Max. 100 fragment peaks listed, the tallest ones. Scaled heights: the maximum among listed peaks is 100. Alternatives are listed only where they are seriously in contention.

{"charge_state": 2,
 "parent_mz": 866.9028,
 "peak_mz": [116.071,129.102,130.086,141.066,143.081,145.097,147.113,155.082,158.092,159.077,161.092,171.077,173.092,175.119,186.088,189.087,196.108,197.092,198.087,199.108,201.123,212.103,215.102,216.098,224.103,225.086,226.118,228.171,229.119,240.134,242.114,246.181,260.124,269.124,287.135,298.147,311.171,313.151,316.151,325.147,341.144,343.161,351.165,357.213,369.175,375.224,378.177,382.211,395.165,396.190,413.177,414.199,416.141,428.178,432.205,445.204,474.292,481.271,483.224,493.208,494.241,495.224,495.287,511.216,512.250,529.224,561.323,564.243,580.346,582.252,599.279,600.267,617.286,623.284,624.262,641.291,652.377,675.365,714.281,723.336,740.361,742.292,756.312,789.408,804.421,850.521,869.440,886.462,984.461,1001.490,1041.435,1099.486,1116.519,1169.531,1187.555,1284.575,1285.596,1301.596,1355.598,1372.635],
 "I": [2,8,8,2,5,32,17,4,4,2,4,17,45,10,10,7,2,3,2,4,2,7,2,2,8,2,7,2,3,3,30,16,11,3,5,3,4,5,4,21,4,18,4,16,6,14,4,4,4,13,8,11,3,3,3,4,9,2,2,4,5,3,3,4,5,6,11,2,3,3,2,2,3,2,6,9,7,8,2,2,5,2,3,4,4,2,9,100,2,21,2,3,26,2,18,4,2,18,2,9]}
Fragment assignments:
129.10	y_1-H2O
130.09	y_1-NH3
141.07	int. AS-H2O
145.10	a_2
147.11	y_1
155.08	b_2-H2O
158.09	int. AN-CO
159.08	int. AS
161.09	int. ST-CO
171.08	int. ST-H2O
173.09	b_2
186.09	int. AN
189.09	int. ST
201.12	int. VE-CO
212.10	int. PN
228.17	y_2-H2O
229.12	int. VE
242.11	b_3-H2O
246.18	y_2
260.12	b_3
269.12	int. TAN-H2O
287.14	int. TAN
316.15	int. SVE
343.16	b_4-H2O
357.21	y_3-H2O
375.22	y_3
413.18	int. PNNS
414.20	b_5-H2O
416.14	int. NADD
432.21	b_5
474.29	y_4
512.25	int. PNNSV
529.22	b_6-NH3
561.32	y_5
599.28	b_7-H2O
600.27	b_7-NH3
617.29	b_7
641.29	int. PNNSVE
675.37	y_6
789.41	y_7
869.44	y_8-NH3
886.46	y_8
984.46	y_9-NH3
1001.49	y_9
1099.49	y_10-NH3
1116.52	y_10
1187.56	y_11
1284.58	y_12-NH3
1301.60	y_12
1355.60	y_13-NH3
1372.64	y_13
Proposed peptide: TASTANADDPNNSVEVK
Confidence in the match: 99%
Next best: none
PTMs: none
Molecular formula: C69H113N21O31
Mass error: -0.1 ppm
Cleavages seen: 15 of 16
Taxon: Spodoptera frugiperda

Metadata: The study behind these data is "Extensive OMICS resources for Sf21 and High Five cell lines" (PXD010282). Organisms in this study: Spodoptera frugiperda and Trichoplusia ni. Sample details: strain: Sf21; material: cells; extract: tryptic peptides, high pH reversed-phase prefractionated; method: MaxQuant Andromeda peak list, HCD FTMS. The proteins were cleaved with trypsin. Charge deconvolution was applied to those fragments whose charge was readable.